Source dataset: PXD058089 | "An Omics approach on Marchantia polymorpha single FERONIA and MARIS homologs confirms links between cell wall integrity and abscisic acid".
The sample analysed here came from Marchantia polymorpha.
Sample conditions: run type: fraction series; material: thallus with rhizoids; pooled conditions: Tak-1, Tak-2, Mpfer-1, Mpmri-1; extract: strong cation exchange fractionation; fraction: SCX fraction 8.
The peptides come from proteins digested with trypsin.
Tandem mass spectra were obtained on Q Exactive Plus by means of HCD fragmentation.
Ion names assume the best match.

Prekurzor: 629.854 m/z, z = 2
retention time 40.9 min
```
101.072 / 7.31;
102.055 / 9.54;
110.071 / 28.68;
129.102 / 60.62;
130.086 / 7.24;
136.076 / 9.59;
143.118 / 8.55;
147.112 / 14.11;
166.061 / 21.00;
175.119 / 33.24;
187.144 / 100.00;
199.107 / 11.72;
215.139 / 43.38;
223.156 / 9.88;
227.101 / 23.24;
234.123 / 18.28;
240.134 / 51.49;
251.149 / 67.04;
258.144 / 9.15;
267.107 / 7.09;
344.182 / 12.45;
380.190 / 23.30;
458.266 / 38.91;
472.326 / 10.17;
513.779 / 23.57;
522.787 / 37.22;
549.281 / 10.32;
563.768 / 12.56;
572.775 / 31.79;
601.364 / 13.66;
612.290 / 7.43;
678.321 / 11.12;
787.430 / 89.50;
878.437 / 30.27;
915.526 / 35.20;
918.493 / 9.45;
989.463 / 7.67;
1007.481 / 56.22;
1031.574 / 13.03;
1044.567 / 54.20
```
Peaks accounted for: 175.12 = y1; 472.33 = y4; 601.36 = y5; 787.43 = y7; 915.53 = y8; 458.27 = y8 2+; 1044.57 = y9; 522.79 = y9 2+; 215.14 = b2; 344.18 = b3; 513.78 = y9-H2O 2+; 187.14 = a2; 240.13 = internal EK-H2O; 258.14 = internal EK; 102.06 = imm. E
Candidate sequences:
* TIEKGEEAILR	0.99
Modified residues: none
Elemental formula: C54H95N15O19
Theoretical neutral mass: 1257.6929 Da
Backbone bonds with an ion: 6 of 10
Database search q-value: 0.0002
Observed mass: 1257.693 Da
Residues the ladder does not order: T1-I2, G5-E6, A8-L10